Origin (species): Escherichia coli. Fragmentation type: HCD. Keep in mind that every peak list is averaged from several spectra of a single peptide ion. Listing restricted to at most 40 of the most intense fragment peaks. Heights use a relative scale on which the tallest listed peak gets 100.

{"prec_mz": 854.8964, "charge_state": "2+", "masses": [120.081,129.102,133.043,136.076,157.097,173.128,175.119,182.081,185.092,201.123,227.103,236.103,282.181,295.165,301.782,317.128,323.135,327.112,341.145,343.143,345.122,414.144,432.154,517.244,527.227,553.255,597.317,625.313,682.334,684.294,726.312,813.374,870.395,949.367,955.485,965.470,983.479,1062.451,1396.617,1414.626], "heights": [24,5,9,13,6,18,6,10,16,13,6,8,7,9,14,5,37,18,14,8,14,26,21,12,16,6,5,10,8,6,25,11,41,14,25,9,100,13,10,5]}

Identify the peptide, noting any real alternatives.
1. ISVMGHGMGIPSC(+57.02)SIY (0.99)

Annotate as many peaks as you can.
133.043 is immonium C(cam) | 136.076 is immonium Y | 157.097 is int(PS-CO) | 173.128 is a2 | 182.081 is y1 | 185.092 is int(PS) | 201.123 is b2 | 282.181 is b3-H2O | 295.165 is y2 | 327.112 is int(PSC(+57.02)-H2O) | 345.122 is int(PSC(+57.02)) | 432.154 is int(PSC(+57.02)S) | 597.317 is a6 | 625.313 is b6 | 682.334 is b7 | 726.312 is y6 | 813.374 is b8 | 870.395 is b9 | 955.485 is a10 | 965.470 is b10-H2O | 983.479 is b10 | 1396.617 is b14-H2O | 1414.626 is b14

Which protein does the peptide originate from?
Purine nucleoside phosphorylase DeoD-type (deoD, P0ABP8), residues 58 to 73.